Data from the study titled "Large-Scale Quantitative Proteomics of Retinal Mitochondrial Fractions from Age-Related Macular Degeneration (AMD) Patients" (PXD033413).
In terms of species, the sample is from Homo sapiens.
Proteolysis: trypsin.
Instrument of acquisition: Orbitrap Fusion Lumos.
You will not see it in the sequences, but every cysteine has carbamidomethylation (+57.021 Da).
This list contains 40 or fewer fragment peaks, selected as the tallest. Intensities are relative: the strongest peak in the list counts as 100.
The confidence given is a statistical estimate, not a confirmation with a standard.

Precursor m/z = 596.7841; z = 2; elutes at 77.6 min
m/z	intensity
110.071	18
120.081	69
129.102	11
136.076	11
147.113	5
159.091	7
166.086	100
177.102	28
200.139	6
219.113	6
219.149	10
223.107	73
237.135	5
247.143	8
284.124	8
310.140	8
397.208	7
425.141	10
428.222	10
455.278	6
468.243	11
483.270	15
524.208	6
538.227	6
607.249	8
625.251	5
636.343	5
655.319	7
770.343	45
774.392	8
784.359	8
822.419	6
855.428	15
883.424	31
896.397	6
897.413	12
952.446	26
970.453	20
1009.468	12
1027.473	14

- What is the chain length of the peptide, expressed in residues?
  Its length is 11 residues.

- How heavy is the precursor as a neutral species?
  1191.554 Da; that is (m/z − 1.00728) times 2.

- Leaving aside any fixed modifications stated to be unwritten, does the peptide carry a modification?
  No, none to report.

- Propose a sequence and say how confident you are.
  VFVHGDDLSGF
Probability: 99%

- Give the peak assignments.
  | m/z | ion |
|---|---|
| 166.086 | y1 |
| 223.107 | y2 |
| 120.081 | immonium F |
| 770.343 | b7 |
| 883.424 | b8 |
| 952.446 | b9-H2O |
| 970.453 | b9 |
| 110.071 | immonium H |
| 855.428 | a8 |
| 483.270 | b4 |
| 1027.473 | b10 |
| 1009.468 | b10-H2O |
| 219.149 | a2 |
| 425.141 | HGDD internal |
| 247.143 | b2 |
| 310.140 | y3 |
| 655.319 | b6 |
| 455.278 | a4 |
| 237.135 | VH internal |

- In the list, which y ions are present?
  y1, y2 and y3.